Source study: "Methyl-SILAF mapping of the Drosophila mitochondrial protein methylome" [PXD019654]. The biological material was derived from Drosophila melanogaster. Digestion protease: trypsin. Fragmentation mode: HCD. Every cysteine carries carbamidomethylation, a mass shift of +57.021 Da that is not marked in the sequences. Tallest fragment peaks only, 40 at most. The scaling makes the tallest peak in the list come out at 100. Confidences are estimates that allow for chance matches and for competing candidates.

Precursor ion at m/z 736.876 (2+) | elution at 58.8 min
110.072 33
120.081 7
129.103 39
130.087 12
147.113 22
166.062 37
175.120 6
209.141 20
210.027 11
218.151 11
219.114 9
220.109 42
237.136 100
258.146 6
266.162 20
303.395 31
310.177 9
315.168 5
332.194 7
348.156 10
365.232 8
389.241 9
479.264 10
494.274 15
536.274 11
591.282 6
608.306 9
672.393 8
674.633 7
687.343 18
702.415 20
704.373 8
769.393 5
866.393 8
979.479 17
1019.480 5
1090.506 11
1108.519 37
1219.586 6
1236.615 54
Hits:
- VHKEIEEEFNAK (prob. 0.99)
PTMs: none
Theoretical neutral mass: 1471.7307 Da
Explained intensity: 68%
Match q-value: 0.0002
Precursor neutral mass: 1471.737 Da
Stretches of unproven order: none
Ion assignments:
- imm(H), 110.072
- imm(F), 120.081
- y1-18, 129.103
- y1-17, 130.087
- y1, 147.113
- a2, 209.141
- y2, 218.151
- b2, 237.136
- int KE, 258.146
- int HK, 266.162
- y3-17, 315.168
- y3, 332.194
- b3, 365.232
- y4, 479.264
- b4, 494.274
- y5-17, 591.282
- y5, 608.306
- y11^2, 687.343
- y7, 866.393
- y8, 979.479
- y9-18, 1090.506
- y9, 1108.519
- y10-17, 1219.586
- y10, 1236.615